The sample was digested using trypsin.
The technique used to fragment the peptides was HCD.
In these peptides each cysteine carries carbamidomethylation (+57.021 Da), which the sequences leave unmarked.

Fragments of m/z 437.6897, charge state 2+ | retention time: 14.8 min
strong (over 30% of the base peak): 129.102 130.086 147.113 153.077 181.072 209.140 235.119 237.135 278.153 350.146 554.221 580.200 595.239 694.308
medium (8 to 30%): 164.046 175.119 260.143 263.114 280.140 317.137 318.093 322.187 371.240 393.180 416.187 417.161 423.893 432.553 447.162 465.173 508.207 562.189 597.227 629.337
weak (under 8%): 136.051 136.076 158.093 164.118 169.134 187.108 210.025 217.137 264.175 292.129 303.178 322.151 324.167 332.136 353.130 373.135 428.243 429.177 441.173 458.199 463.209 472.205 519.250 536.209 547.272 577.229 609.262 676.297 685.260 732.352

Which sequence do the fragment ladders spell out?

The neutral mass of the precursor (m/z 437.6897, 2+) is 873.365 Da.

y series, C-terminal residue first, counted from water plus a proton (19.018):
y1 147.113: +128.095 = K
y2 278.153: +131.040 = M
y3 393.180: +115.027 = D
y4 508.207: +115.027 = D
y5 595.239: +87.032 = S
y6 694.308: +99.069 = V
Taking the last y ion from MH+ leaves 180.06 = H with the terminal +43.01

b-ion series, N-terminus onward, starting at 1.007 (a proton):
b1 181.072: +180.065 = H with the terminal +43.01
b2 280.140: +99.068 = V
b(n) 597.227: +317.087 = an unread stretch
Interval from the last b ion to the full peptide (MH+ less H2O): 259.13 = perhaps K + M (order unknown)

For the matched peptide, (+43.01)-HVSDDMK, the calculated mass is 873.365 Da.

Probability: 99%
Labelled peaks: [(147.113, "y1 +K"), (278.153, "y2 +M"), (393.180, "y3 +D"), (508.207, "y4 +D"), (595.239, "y5 +S"), (694.308, "y6 +V"), (181.072, "b1 +(+43.01)-H"), (280.140, "b2 +V"), (597.227, "b5 +SDD"), (129.102, "y1-H2O"), (130.086, "y1-NH3"), (260.143, "y2-H2O"), (577.229, "y5-H2O"), (676.297, "y6-H2O"), (153.077, "a1"), (429.177, "precursor-NH3++"), (318.093, "SDD internal"), (417.161, "VSDD internal")]